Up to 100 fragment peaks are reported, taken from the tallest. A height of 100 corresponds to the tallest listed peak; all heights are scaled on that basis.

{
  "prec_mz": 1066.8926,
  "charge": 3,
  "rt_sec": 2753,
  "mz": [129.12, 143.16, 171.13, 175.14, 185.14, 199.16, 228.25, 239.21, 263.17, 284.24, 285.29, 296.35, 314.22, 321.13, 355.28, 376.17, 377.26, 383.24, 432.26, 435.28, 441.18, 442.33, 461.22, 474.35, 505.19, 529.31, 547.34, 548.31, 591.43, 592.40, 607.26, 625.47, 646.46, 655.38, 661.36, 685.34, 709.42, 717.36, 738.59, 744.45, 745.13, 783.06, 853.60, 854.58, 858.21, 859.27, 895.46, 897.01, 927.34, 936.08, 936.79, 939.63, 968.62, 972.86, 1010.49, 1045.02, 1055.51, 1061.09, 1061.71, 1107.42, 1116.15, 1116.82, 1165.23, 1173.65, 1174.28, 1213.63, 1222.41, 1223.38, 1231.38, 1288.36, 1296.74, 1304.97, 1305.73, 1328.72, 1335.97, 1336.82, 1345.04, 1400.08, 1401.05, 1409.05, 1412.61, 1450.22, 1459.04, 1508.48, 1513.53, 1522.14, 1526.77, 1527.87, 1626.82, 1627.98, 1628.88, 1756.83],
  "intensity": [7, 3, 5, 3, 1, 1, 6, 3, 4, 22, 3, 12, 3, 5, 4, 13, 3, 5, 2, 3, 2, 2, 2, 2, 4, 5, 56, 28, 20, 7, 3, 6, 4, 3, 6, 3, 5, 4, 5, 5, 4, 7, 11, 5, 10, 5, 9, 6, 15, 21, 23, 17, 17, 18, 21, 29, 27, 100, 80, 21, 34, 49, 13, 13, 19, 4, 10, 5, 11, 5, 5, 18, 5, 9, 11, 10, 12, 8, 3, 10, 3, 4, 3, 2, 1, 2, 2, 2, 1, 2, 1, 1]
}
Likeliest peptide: AVIVKNIDDGTSDRPYSHALVAGIDRYPR (0.99)
Formula: C140H224N42O44; Calculated monoisotopic mass: 3197.6582 Da; Share of listed intensity explained: 49%; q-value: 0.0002; Organism: Homo sapiens
Matched peaks: 143.16: a2, 171.13: b2, 175.14: y1, 284.24: b3, 296.35: y4(2+), 355.28: a4, 383.24: b4, 435.28: y3, 474.35: y8(2+), 591.43: y4, 592.40: y4 isotope, 625.47: b6, 738.59: b7, 853.60: b8, 854.58: b8 isotope, 858.21: y15(2+), 897.01: y24(3+), 927.34: y16-H2O(2+), 936.08: y16(2+), 939.63: y25(3+), 968.62: b9, 972.86: y26(3+), 1010.49: y27(3+), 1061.09: precursor-H2O(3+), 1107.42: y20-H2O(2+) or y20-NH3(2+), 1116.15: y20(2+), 1173.65: y21(2+), 1222.41: y22-H2O(2+), 1231.38: y22(2+), 1304.97: b25(2+), 1328.72: b13, 1335.97: y24-H2O(2+), 1345.04: y24(2+), 1400.08: y25-H2O(2+) or y25-NH3(2+), 1409.05: y25(2+)

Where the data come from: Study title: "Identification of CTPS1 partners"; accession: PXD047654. In terms of species, the sample is from Homo sapiens. Conditions of this sample: strain: HEK293T; material: cells; extract: GFP-Trap immunoprecipitate, on-bead tryptic digest. Peptides were produced with trypsin as the protease. Fragmentation was carried out by HCD, with Orbitrap Fusion as the instrument. Fragment m/z values are accurate only to about 0.5.